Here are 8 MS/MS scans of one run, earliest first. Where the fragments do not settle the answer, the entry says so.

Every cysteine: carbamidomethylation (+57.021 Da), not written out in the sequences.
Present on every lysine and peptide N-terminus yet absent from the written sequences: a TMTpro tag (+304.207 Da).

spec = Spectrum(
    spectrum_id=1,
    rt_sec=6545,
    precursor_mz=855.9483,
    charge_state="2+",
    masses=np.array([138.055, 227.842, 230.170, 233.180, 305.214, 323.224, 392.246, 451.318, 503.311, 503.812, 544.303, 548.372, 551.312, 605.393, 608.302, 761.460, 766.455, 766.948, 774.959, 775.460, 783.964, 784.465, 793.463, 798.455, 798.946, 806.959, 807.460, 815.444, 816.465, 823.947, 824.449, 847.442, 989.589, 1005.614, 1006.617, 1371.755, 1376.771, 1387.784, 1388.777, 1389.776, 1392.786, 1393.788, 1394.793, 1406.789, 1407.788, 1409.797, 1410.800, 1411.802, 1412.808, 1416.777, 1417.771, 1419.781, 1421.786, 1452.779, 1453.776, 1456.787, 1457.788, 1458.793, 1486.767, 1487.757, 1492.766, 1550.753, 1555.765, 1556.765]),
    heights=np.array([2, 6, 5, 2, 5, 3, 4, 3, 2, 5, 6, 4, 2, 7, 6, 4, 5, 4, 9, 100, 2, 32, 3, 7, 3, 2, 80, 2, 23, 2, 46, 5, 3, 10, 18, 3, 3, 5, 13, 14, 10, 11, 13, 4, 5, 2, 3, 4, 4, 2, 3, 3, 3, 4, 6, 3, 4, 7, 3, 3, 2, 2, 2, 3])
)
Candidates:
  SM(+15.99)S(+79.97)PFRGPK: 85%
Calculated mass: 1709.8821 Da; Protein: Membrane-associated tyrosine- and threonine-specific cdc2-inhibitory kinase (PKMYT1, Q99640); Protein positions: 141-149; Stretches of unproven order: M2-S3, P4-R6
Marked peaks: y6 1005.61; y3 605.39; b3-H3PO4 608.30; tag ion 305.21; y2 548.37; b1 392.25; y1 451.32; parent-CH4SO^2 823.95; y6^2 503.31; parent-H3PO4^2 806.96

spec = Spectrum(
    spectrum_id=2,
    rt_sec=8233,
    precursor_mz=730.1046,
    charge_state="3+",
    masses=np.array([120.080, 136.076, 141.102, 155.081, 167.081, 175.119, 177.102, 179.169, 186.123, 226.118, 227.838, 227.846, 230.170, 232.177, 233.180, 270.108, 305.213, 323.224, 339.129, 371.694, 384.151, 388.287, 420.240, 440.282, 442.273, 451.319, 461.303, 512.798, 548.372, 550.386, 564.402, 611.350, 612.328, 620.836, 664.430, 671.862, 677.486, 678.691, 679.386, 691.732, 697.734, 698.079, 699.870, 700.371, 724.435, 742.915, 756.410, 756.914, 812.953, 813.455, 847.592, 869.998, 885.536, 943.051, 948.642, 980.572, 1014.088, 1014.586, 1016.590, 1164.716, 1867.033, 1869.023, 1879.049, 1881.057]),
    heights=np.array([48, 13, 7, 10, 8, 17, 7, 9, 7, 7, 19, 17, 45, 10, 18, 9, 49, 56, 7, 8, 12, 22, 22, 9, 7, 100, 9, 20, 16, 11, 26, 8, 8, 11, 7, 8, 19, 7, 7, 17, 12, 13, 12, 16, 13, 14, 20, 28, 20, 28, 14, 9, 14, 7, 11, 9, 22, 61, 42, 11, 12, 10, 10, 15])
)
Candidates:
  DGKDSETGLLIK: 99%
Calculated mass: 2187.2932 Da; Protein: Midasin (MDN1, Q9NU22); Protein positions: 779-790; Stretches of unproven order: G2-D4, S5-E6
Marked peaks: y1 451.32; tag ion 305.21; b9^2 13C 756.91; b10^2 13C 813.46; y2 564.40; b1 420.24; b4^2 512.80; b10^2 812.95; b9^2 756.41; y3 677.49; b8^2 13C 700.37; y5 847.59; b8^2 699.87; b6^2 620.84; y8 1164.72; y6 948.64; b6-NH3^2 612.33

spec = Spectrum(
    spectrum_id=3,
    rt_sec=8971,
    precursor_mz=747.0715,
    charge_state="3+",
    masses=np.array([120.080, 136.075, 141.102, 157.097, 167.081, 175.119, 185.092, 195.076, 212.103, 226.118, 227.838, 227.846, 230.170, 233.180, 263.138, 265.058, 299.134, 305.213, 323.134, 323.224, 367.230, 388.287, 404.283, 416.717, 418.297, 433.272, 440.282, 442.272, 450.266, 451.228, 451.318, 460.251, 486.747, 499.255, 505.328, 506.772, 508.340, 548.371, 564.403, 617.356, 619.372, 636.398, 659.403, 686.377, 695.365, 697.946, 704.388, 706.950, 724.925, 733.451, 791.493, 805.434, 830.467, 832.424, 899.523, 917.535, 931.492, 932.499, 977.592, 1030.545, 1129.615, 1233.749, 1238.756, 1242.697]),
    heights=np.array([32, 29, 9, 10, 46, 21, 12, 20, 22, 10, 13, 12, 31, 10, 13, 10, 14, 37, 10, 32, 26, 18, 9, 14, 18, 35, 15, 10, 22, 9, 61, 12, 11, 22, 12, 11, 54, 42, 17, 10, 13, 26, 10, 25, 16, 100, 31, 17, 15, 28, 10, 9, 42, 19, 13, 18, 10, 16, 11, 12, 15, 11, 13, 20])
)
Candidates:
  GAPSSPATGVLPS(+79.97)PQGK: 99%
Calculated mass: 2238.1906 Da; Protein: Nucleoporin NUP188 (NUP188, Q5SRE5); Protein positions: 1705-1721; Stretches of unproven order: G1-A2, P3-S4, P6-G9, P12-S13
Marked peaks: y1 451.32; y2 508.34; tag ion 305.21; b2 433.27; b5 704.39; y4 733.45; y3 636.40; y4^2 367.23; b5-H2O 686.38; y6^2 499.26; y6-H3PO4^2 450.27; b11 1242.70; b10 1129.62; y6-H3PO4 899.52; y3-NH3 619.37; b9 1030.55; b4 617.36

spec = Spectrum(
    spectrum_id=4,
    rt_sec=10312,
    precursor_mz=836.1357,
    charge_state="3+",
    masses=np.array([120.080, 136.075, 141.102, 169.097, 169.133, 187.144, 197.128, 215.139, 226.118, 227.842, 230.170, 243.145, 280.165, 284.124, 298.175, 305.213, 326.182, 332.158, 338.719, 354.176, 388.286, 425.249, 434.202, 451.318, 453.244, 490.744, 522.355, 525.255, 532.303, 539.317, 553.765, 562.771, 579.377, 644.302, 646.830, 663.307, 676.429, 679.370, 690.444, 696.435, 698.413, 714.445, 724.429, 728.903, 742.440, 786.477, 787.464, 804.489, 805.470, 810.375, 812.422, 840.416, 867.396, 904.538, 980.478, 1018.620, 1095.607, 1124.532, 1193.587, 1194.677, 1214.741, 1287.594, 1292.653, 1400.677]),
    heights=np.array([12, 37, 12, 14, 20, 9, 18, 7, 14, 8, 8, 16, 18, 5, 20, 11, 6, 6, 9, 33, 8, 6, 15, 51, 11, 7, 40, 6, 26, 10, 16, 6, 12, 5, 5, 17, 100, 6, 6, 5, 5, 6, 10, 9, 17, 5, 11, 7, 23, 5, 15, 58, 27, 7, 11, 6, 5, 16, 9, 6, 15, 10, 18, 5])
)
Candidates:
  GTS(+79.97)PLPAGQVPVTLQPQK: 90%
  GT(+79.97)SPLPAGQVPVTLQPQK: 5%
Calculated mass: 2505.3853 Da; Stretches of unproven order: G1-L5, P6-Q9, P11-V12, T13-L14
Marked peaks (best match): y3 676.43; b5 840.42; y1 451.32; internal-QPQ 354.18; b3-H3PO4 532.30; internal-PVT 298.18; internal-PVT-H2O 280.17; b10 1292.65; b5-H3PO4 742.44; y8 1214.74; a5 812.42; internal-PAG 226.12; y2 579.38; y4-NH3 787.46; internal-PAGQV 453.24; tag ion 305.21; internal-PVTLQ 539.32; y3^2 338.72; b9 1193.59; y4 804.49; b10-H3PO4 1194.68; y6 1018.62; y4-H2O 786.48; b9-H3PO4 1095.61

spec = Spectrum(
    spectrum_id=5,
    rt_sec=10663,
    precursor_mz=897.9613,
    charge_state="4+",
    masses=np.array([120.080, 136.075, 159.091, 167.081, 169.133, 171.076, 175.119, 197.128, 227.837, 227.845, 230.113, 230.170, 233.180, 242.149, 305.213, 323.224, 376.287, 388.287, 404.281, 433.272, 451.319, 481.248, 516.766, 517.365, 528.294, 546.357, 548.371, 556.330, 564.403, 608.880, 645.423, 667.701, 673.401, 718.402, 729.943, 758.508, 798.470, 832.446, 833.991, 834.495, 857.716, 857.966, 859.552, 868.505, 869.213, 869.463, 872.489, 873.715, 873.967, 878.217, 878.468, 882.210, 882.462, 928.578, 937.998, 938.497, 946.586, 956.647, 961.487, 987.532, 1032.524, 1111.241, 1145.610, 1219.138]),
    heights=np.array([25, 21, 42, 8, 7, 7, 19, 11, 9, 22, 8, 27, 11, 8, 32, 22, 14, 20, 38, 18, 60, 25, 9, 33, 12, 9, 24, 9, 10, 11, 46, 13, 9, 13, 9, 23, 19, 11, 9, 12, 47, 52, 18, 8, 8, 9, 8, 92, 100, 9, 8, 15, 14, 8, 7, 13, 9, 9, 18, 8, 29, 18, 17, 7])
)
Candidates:
  VLQLTSWDEDAWAS(+79.97)KDTEAM(+15.99)KR: 70%
  VLQLTSWDEDAWASKDT(+79.97)EAM(+15.99)KR: 10%
  VLQLTS(+79.97)WDEDAWASKDTEAM(+15.99)KR: 10%
Protein: Vinculin (VCL, P18206); Protein positions: 247-268
Marked peaks (best match): b3 645.42; imm W 159.09; b1 404.28; b2 517.37; tag ion 305.21; b4 758.51; y1 175.12; b5 859.55; a1 376.29; y6^2 528.29; b6 946.59; b6-H2O 928.58

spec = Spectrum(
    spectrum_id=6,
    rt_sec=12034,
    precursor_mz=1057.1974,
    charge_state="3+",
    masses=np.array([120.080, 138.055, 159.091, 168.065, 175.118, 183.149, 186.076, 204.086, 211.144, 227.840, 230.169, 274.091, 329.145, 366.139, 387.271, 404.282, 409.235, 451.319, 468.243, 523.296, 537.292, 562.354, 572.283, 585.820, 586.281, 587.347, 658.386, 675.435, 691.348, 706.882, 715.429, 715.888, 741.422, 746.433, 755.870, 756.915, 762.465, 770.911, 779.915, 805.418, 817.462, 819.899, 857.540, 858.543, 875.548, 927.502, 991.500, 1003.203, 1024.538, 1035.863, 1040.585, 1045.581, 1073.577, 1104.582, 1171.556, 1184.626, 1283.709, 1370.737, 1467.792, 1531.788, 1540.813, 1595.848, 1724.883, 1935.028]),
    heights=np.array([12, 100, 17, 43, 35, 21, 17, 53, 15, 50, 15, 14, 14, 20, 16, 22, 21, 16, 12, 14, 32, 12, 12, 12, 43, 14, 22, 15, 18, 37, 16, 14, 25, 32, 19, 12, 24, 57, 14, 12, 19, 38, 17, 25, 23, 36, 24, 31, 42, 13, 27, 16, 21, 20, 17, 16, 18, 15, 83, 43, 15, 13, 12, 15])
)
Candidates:
  TRWS(+79.97)GAQPLEQPSGSVLWM(+15.99)AAEVIR: 95%
  T(+79.97)RWSGAQPLEQPSGSVLWM(+15.99)AAEVIR: 5%
Calculated mass: 3168.5752 Da; Protein: Serine/threonine-protein kinase A-Raf (ARAF, P10398); Protein positions: 455-479; Stretches of unproven order: T1-Q7, P8-L9, P12-V16, A21-E22, V23-I24
Marked peaks (best match): y14-CH4SO 1467.79; b11-H3PO4^2 770.91; y14 1531.79; b7^2 586.28; parent-H3PO4^3 1024.54; b11^2 819.90; b10-H3PO4^2 706.88; y8-CH4SO 927.50; y1 175.12; b7-H3PO4^2 537.29; y9-CH4SO 1040.59; y7-CH4SO 741.42; y8 991.50; y6 658.39; b4-H3PO4^2 409.24; b7-H3PO4 1073.58; internal-PL-CO 183.15; y9 1104.58; b4-H3PO4 817.46; b10^2 755.87; b9^2 691.35; b9-H3PO4 1283.71; imm W 159.09; b7 1171.56; y3 387.27; internal-PL 211.14; y13-CH4SO 1370.74; b11-H3PO4 1540.81; y18-CH4SO 1935.03; internal-PSGS 329.15; y5 587.35; parent-CH4SO^3 1035.86; y15-CH4SO 1595.85; b8-H3PO4^2 585.82; y7 805.42; internal-QPLE 468.24; b13-H3PO4 1724.88

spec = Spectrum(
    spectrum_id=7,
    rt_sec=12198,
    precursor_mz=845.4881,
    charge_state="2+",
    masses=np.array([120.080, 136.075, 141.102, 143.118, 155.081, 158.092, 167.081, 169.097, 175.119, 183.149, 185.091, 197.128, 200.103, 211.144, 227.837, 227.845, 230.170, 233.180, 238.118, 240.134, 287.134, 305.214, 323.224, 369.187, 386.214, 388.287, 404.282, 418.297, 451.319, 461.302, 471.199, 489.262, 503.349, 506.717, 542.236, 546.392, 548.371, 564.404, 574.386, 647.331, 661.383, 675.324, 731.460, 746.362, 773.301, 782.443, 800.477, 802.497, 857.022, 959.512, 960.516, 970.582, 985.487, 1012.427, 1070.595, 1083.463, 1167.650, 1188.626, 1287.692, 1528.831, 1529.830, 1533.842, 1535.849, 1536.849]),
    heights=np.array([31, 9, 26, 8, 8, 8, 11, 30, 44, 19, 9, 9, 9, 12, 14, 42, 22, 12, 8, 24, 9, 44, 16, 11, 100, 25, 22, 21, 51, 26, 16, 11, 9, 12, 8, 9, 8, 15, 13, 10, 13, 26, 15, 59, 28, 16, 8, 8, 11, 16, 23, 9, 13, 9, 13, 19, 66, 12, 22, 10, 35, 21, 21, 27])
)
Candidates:
  VVLDAITQELER: 90%
Calculated mass: 1688.9633 Da; Protein: SWI/SNF-related matrix-associated actin-dependent regulator of chromatin subfamily A-like protein 1 (SMARCAL1, Q9NZC9); Protein positions: 736-747; Stretches of unproven order: L3-D4, I6-E11
Marked peaks: y1 175.12; tag ion 305.21; b1 404.28; y8 959.51; b4 731.46; b2 503.35; y2-NH3 287.13; y1-NH3 158.09; b5 802.50

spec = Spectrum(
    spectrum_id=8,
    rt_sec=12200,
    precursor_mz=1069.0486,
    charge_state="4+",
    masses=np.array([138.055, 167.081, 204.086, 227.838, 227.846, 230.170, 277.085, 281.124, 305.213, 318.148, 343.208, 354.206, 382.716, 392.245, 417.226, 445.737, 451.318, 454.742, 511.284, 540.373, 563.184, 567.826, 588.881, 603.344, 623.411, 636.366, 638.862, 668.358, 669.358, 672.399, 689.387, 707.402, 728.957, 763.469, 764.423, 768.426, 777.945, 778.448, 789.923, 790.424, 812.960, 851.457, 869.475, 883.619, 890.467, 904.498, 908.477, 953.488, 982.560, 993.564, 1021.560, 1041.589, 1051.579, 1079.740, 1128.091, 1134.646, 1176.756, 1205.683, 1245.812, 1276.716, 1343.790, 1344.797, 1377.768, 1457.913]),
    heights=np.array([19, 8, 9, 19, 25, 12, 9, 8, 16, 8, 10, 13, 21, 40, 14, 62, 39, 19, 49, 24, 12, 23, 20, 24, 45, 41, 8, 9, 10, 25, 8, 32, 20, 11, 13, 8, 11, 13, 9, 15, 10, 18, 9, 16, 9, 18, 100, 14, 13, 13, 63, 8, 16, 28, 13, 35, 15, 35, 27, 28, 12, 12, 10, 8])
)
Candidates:
  SPFAGSGILAATNSTELGIM(+15.99)EPSS(+79.97)PNPS(+79.97)PVKK: 85%
  SPFAGSGILAATNSTELGIM(+15.99)EPS(+79.97)SPNPS(+79.97)PVKK: 15%
Calculated mass: 4272.1612 Da; Protein: Rho GTPase-activating protein SYDE2 (SYDE2, Q5VT97); Protein positions: 477-508; Stretches of unproven order: P2-F3, N13-E21, P22-S24, P25-N26, P27-S28, P29-V30
Marked peaks (best match): b7 908.48; b8 1021.56; y6-H3PO4^2 623.41; b3 636.37; b1 392.25; y1 451.32; b10 1205.68; b9 1134.65; b4 707.40; y4 1079.74; b11 1276.72; y6-H3PO4 1245.81; y6^2 672.40; y4^2 540.37; y8-H3PO4^2 728.96; b6 851.46; y11-H3PO4^2 904.50; tag ion 305.21; y2 883.62; y11^2 953.49; b5 764.42; a8 993.56; y8^2 13C 778.45; internal-PSS(+79.97)PN 563.18; y6 13C 1344.80; y6 1343.79; y8^2 777.95; b12 1377.77; internal-M(+15.99)E 277.09; b7-H2O 890.47; b4-H2O 689.39; internal-GIM(+15.99) 318.15

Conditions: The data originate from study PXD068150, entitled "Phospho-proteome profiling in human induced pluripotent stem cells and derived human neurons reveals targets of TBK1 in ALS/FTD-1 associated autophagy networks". Source organism: Homo sapiens. Cell pellets lysed in guanidine HCl, reduced, alkylated, LysC/trypsin digested, TMTpro 18-plex labelled and pooled; TiO2 phosphopeptide enrichment with flow-through kept; high-pH reversed-phase fractionation; Orbitrap LC-MS/MS with HCD MS2. The sample: method: TMTpro 18-plex, Orbitrap HCD MS2. Digestion enzyme: trypsin. The technique used to fragment the peptides was HCD.